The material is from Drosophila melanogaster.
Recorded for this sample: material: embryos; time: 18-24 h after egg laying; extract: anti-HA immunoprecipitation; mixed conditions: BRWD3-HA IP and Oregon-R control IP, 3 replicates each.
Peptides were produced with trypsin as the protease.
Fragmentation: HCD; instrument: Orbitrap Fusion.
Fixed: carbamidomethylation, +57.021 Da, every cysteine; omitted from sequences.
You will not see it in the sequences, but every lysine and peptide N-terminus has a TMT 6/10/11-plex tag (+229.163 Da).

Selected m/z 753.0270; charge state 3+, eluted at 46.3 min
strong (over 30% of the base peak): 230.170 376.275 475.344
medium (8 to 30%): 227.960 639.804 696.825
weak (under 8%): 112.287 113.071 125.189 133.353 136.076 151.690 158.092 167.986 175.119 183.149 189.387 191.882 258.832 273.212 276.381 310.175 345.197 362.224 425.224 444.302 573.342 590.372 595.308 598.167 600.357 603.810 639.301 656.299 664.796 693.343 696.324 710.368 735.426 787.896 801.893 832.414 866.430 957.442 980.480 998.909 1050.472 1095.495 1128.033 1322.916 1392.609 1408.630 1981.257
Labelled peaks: imm Y 136.076; y1-NH3 158.092; y1 175.119; cleaved tag 230.170; b1 345.197; b5++ 425.224; b9++ 639.301; y6 656.299; b4 693.343; b10++ 696.324; b5-NH3 832.414; y8 866.430; y9 980.480; y10 1095.495; y13 1408.630
Proposed peptide: DQYGRPSEDNPLYSSSGR
Estimated probability: 90%
Other candidates: none found
Modified residues: only the fixed ones; Calculated monoisotopic mass: 2256.0610 Da; Precursor error: -0.8 ppm; Protein: RE70333p (cg1316, Q9VZE4); Taxon: Drosophila melanogaster; Precursor neutral mass: 2256.059 Da; Residues whose order the peaks leave open: Q2-G4, P6-E8, P11-L12, Y13-G17